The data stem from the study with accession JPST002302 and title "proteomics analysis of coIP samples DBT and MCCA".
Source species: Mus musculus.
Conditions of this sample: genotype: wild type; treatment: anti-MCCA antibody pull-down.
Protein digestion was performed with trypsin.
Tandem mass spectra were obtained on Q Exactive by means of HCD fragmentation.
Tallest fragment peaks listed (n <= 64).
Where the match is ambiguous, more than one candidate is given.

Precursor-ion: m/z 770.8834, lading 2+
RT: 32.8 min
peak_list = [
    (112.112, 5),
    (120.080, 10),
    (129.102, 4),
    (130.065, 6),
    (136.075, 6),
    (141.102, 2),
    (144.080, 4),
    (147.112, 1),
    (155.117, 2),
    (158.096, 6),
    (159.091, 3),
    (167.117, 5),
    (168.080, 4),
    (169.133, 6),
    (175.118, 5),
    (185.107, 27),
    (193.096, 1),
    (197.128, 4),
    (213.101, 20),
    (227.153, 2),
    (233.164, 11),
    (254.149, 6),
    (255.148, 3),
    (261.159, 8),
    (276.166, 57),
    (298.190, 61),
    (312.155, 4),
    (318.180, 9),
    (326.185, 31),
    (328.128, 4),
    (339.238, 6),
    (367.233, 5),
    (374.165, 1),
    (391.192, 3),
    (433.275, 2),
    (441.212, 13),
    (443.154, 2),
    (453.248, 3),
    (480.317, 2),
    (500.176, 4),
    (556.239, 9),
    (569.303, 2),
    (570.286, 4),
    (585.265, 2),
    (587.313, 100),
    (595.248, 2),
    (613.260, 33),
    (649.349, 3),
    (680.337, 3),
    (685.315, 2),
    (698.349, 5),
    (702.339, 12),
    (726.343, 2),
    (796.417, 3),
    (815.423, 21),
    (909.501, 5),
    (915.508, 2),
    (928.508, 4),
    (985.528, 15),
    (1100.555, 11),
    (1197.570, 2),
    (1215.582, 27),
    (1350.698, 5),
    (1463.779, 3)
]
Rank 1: (+26)-LWDDGIIDPVDTR
Reliability: 0.90
Alternatives: n/a
Modified residues: an acetaldehyde adduct on the N-terminus | Calculated mass: 1539.7569 Da | Share of listed intensity explained: 71% | Bond coverage: 10 of 12 | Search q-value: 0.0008 | Taxon: Mus musculus | Precursor neutral mass: 1539.752 Da | Order taken from the database: L1-W2, P9-V10
Identified fragments: a1+ 112.112, immonium W 159.091, internal PV-CO 169.133, y1+ 175.118, internal PV 197.128, y2+ 276.166, a2+ 298.190, internal DPV 312.155, b2+ 326.185, y3-NH3+ 374.165, y3+ 391.192, b3+ 441.212, b4+ 556.239, y5-H2O+ 569.303, y5-NH3+ 570.286, a5+ 585.265, y5+ 587.313, b5-H2O+ 595.248, b5+ 613.260, y6-NH3+ 685.315, a6+ 698.349, y6+ 702.339, b6+ 726.343, y7+ 815.423, y8+ 928.508, y9+ 985.528, y10+ 1100.555, y11-H2O+ 1197.570, y11+ 1215.582